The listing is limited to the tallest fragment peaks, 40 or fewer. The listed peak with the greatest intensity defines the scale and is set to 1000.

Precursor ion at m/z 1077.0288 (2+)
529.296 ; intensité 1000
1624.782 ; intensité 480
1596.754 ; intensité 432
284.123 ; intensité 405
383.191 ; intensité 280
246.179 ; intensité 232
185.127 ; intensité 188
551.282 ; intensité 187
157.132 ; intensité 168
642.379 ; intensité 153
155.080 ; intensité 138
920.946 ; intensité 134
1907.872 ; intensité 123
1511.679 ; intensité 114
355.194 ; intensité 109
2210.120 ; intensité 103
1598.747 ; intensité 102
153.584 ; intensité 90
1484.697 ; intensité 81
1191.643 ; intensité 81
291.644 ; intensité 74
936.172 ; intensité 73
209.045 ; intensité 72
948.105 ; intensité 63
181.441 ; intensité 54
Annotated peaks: 155.080 internal PG, 157.132 a2, 185.127 b2, 246.179 y2, 284.123 internal PGE, 383.191 internal PGEV, 529.296 y5, 642.379 y6, 1511.679 b17, 1624.782 b18, 1907.872 b21
Top candidate: AIETNSGSTTGGVAGSVLPGEVK with a sodium ion in place of a proton (+21.982 Da) (unlocalised)
Probability correct: 0.40
Measured neutral mass: 2152.043 Da

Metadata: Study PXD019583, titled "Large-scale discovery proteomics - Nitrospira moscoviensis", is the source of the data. The biological material was derived from Nitrospira moscoviensis. Sample details: run type: fraction series; strain: M-1; genome: NZ_CP011801.1; material: cells; medium: NOB mineral salts medium with nitrite; setting: membrane bioreactor, steady state; extract: soluble protein fraction, high pH reversed-phase fractionated; fraction: high pH fraction 3. Protein cleavage by trypsin. Analysis was carried out on Q Exactive.